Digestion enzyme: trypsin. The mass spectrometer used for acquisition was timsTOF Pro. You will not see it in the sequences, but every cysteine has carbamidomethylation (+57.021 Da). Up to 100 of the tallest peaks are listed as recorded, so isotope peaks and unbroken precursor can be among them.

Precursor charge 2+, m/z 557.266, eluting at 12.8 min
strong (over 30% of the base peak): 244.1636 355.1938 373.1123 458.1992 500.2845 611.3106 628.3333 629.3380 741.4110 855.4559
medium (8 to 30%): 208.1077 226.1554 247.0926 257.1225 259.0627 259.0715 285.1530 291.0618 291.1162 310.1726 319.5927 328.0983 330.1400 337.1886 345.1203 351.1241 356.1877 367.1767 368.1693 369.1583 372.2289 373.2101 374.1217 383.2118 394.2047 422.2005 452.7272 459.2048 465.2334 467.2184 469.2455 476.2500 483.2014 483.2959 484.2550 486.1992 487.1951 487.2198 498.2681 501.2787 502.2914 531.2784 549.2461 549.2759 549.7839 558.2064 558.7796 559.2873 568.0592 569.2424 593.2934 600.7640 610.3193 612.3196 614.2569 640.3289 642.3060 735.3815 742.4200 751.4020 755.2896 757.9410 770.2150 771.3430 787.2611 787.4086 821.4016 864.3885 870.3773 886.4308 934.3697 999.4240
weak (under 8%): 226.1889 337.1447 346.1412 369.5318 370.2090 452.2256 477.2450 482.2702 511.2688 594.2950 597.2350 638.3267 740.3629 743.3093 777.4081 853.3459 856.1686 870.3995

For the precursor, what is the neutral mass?
It comes to 1112.517 Da, via (m/z − 1.00728) × 2.

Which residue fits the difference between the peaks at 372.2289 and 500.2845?
That is a gap of 128.0556, so it matches glutamine (Q) (residue mass 128.0586).

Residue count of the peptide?
Residues: 9.

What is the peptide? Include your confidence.
(-17.03)-QM(+15.99)NLQQQPK - almost certain

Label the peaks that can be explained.
b3: 373.1123
y5: 628.3333
y6: 741.4110
y5-17: 611.3106
y7: 855.4559
y5 M+1: 629.3380
y2: 244.1636
y4: 500.2845
y3-17: 355.1938
a3: 345.1203
b2: 259.0715
b7: 870.3773
b4-64: 422.2005
b4: 486.1992
int NLQ: 356.1877
y5-17 M+1: 612.3196
y2-18: 226.1554
y6 M+1: 742.4200
y3: 372.2289
b5: 614.2569
y4-18: 482.2702
b5-17: 597.2350
b7-17: 853.3459

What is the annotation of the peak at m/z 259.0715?
For m/z 259.0715, the assignment is b2: the first 2 residues (QM), charge 1+.

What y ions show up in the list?
y2, y3, y4, y5, y6 and y7.

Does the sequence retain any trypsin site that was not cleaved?
It has none.